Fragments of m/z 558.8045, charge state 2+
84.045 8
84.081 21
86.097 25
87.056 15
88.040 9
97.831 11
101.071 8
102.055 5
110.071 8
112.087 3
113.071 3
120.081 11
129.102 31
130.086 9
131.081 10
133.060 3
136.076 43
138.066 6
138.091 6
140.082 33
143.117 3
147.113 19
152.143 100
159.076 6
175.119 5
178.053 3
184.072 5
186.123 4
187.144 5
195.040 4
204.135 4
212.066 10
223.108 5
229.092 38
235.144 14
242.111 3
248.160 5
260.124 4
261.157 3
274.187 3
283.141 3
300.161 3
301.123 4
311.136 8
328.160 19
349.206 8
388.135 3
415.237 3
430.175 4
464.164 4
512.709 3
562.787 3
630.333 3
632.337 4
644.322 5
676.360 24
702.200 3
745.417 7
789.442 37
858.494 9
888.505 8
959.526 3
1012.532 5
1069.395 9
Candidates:
* NNVLNNVTTK [99%]
Modified residues: none; Monoisotopic mass: 1115.5935 Da; Precursor error: +0.9 ppm; Matched intensity: 41%; Bond coverage: 6 of 9; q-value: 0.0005; Source protein: Polygalacturonase-like protein Glycoside hydrolase family 28 (Fjoh_4088, A5FCH6); Protein positions: 499-508; Taxon: Flavobacterium johnsoniae; Measured neutral mass: 1115.594 Da; Residues whose order the peaks leave open: N5-V7
Peak labels:
| m/z | ion |
|---|---|
| 84.081 | immonium K-NH3 |
| 86.097 | immonium L/I |
| 87.056 | a1 |
| 129.102 | y1-H2O |
| 130.086 | y1-NH3 |
| 147.113 | y1 |
| 212.066 | b2-NH3 |
| 229.092 | b2 |
| 248.160 | y2 |
| 300.161 | a3 |
| 311.136 | b3-NH3 |
| 328.160 | b3 |
| 349.206 | y3 |
| 676.360 | y6 |
| 789.442 | y7 |
| 888.505 | y8 |

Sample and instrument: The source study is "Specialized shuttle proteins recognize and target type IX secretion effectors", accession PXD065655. Sample origin: Flavobacterium johnsoniae. Conditions of this sample: strain: CJ1827 (streptomycin-resistant derivative of ATCC 17061); material: cell lysate; medium: Casitone Yeast Extract (CYE); extract: anti-GFP co-immunoprecipitation after DSSO cross-linking. The digesting enzyme was trypsin. MS used: Q Exactive Plus. Multiply charged fragments may be listed at their singly charged m/z, since the data were charge-deconvoluted.